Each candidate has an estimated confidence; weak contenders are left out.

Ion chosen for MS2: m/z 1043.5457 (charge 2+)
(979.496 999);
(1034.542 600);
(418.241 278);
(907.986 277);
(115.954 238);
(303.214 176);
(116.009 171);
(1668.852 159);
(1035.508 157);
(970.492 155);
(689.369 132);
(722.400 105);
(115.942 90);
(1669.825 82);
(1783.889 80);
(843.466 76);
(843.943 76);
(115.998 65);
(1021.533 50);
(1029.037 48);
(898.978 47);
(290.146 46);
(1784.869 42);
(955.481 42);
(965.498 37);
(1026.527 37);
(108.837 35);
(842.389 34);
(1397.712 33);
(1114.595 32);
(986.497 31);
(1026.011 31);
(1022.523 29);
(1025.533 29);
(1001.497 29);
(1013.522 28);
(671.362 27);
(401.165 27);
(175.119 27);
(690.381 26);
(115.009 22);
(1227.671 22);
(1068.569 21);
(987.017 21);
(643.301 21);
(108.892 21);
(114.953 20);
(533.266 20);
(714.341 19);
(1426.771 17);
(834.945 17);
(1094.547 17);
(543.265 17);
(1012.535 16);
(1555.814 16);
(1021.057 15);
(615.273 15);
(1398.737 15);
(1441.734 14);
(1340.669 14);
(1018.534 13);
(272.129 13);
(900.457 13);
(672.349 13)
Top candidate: VGDEIEAQILTLDRDDRK
ID confidence: 0.99
PTMs: none
Theoretical neutral mass: 2085.0702 Da
Explained intensity: 50%
Backbone bonds with an ion: 13 of 17
Measured neutral mass: 2085.077 Da
Fragment assignments: [(303.214, "y2"), (418.241, "y3"), (533.266, "y4"), (689.369, "y5"), (1018.534, "y8"), (722.400, "y12++"), (843.466, "y14++"), (907.986, "y15++"), (965.498, "y16++"), (272.129, "b3"), (401.165, "b4"), (643.301, "b6"), (714.341, "b7"), (842.389, "b8"), (955.481, "b9"), (1068.569, "b10"), (1397.712, "b13"), (1668.852, "b15"), (1783.889, "b16"), (970.492, "b17++"), (671.362, "y5-H2O"), (672.349, "y5-NH3"), (900.457, "y7-NH3"), (1001.497, "y8-NH3"), (1114.595, "y9-NH3"), (1227.671, "y10-NH3"), (1426.771, "y12-NH3"), (1555.814, "y13-NH3"), (834.945, "y14-NH3++"), (898.978, "y15-H2O++"), (1034.542, "prec-H2O++"), (543.265, "int(RDDR)")]

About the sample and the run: Species listed for the study: Cellulophaga lytica and Pseudosulfitobacter pseudonitzschiae. Experimental condition: material: cells from agar colonies; medium: RMAR agar (1.2% agar). Digested with trypsin. Fragmentation by HCD; spectra measured on Orbitrap Exploris 480.